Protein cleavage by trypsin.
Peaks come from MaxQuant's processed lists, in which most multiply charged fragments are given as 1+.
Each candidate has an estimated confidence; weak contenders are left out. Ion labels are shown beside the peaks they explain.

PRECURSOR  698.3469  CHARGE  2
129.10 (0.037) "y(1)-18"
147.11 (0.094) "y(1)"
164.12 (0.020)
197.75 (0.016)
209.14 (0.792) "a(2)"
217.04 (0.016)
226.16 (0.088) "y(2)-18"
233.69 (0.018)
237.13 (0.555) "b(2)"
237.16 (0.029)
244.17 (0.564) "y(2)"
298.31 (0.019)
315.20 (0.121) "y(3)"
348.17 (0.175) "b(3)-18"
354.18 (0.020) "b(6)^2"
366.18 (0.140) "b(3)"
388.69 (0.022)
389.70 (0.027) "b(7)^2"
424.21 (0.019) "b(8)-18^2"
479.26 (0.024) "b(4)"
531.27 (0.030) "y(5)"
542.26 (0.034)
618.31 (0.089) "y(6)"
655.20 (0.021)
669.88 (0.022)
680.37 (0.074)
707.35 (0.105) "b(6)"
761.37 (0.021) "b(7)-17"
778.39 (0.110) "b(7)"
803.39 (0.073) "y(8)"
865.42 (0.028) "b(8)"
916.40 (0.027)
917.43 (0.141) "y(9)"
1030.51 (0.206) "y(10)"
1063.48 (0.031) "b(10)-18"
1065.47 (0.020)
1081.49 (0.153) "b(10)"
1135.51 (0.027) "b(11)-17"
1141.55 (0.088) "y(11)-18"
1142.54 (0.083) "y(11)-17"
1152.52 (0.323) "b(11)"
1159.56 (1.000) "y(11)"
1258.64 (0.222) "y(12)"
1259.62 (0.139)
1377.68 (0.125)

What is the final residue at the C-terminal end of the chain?
Lysine, i.e. K.

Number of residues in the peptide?
Peptide length = 13 residues.

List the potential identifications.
{"HVELNNASSEAPK": 0.99}

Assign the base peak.
That's y(11) at m/z 1159.56, in other words the last 11 residues (ELNNASSEAPK), charge 1+.

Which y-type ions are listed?
y1, y2, y3, y5, y6, y8, y9, y10, y11 and y12.

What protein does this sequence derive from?
Large ribosomal subunit protein uL10m (LOC113493328, A0A7E5VFI8, Trichoplusia ni), residues 234 to 246.